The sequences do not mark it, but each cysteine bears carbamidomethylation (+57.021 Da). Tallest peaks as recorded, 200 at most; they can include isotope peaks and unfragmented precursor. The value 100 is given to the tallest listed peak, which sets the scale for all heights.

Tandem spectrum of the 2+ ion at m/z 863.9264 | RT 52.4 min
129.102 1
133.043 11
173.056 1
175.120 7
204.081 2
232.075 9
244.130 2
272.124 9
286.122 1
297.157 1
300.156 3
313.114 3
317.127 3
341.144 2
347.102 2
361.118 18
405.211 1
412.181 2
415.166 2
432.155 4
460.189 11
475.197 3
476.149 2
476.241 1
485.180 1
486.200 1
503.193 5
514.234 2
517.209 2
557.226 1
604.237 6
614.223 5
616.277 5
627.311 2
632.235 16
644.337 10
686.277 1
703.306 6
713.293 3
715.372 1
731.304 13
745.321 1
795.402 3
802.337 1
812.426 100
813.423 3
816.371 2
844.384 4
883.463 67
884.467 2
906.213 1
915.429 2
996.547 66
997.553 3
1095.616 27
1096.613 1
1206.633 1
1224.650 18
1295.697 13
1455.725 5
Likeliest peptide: DGVCAEVIAPAPAATER
Match probability: 99%
Modifications: only the fixed ones
Calculated mass: 1725.8356 Da
Precursor error: +1.5 ppm
Bond coverage: 12 of 16
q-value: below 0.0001
Observed mass: 1725.838 Da
Order not shown by the fragments: D1-G2, P12-A14, T15-E16
Peaks accounted for: 812.426 = y8, 883.463 = y9, 996.547 = y10, 1095.616 = y11, 1224.650 = y12, 361.118 = internal CAE, 632.235 = b6, 731.304 = b7, 1295.697 = y13, 133.043 = imm(C(cam)), 460.189 = internal VCAE, 644.337 = y6, 272.124 = b3, 232.075 = internal CA, 175.120 = y1, 703.306 = a7, 604.237 = a6, 614.223 = b6-H2O, 1455.725 = y14, 503.193 = b5, 432.155 = b4, 844.384 = b8, 813.423 = y8 isotope, 317.127 = internal GVC, 475.197 = a5, 997.553 = y10 isotope, 300.156 = internal AEV, 795.402 = y8-NH3, 713.293 = b7-H2O, 915.429 = b9, 244.130 = a3, 627.311 = y6-NH3, 884.467 = y9 isotope, 204.081 = internal CA-CO, 715.372 = y7, 485.180 = b5-H2O, 1096.613 = y11 isotope, 405.211 = y3, 173.056 = b2

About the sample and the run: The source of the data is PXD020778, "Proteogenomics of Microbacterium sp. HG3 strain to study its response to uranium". organism=Microbacterium sp. Recorded for this sample: strain: HG3. Protein digestion was performed with trypsin. Measurements were performed with Q Exactive HF as the instrument.